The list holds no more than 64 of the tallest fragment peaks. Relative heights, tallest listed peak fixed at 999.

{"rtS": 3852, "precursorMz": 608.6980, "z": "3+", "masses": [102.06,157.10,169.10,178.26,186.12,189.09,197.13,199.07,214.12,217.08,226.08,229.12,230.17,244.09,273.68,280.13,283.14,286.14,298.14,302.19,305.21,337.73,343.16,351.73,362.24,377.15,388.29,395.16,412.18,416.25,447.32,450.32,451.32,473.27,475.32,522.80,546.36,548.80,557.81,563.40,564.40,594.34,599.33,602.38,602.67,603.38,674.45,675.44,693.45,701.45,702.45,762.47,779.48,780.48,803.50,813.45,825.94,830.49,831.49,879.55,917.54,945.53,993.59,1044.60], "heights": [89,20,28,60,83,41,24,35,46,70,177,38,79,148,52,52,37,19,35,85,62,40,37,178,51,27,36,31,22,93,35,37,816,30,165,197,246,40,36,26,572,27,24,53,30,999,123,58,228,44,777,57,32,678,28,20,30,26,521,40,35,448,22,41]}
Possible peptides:
1. [TMTpro]-GLAGVENVSELK[TMTpro], very strong
Modifications: a TMTpro tag on the N-terminus and a TMTpro tag on K12 | Chemical formula: C68[13C]14H140N16[15N]4O25 | Calculated mass: 1823.0650 Da | Explained intensity: 82% | Cleavages seen: 11 of 11 | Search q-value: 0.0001 | Protein match: Glycogen phosphorylase, muscle form (Pygm, Q9WUB3) | Taxon: Mus musculus | Neutral mass: 1823.072 Da | Order taken from the database: none
Identified fragments:
- Imm-E, 102.06
- internal GV, 157.10
- internal NV-CO, 186.12
- internal SE-CO, 189.09
- internal SE-H2O, 199.07
- internal NV, 214.12
- internal SE, 217.08
- internal EN-H2O, 226.08
- internal VE, 229.12
- internal EN, 244.09
- internal GVE, 286.14
- whole tag, 305.21
- internal VEN, 343.16
- b1, 362.24
- a2, 447.32
- y1, 451.32
- b2, 475.32
- b3, 546.36
- y2, 564.40
- b4, 603.38
- a5, 674.45
- y3-H2O, 675.44
- y3, 693.45
- b5, 702.45
- y4-H2O, 762.47
- y4, 780.48
- a6, 803.50
- b6, 831.49
- y5, 879.55
- a7, 917.54
- b7, 945.53
- y6, 993.59
- b8, 1044.60

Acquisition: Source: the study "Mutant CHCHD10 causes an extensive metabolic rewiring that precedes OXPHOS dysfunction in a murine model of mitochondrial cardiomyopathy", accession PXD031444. The specimen is from Mus musculus. Peptides were produced with trypsin as the protease. Instrument and fragmentation method: Orbitrap Fusion Lumos, HCD.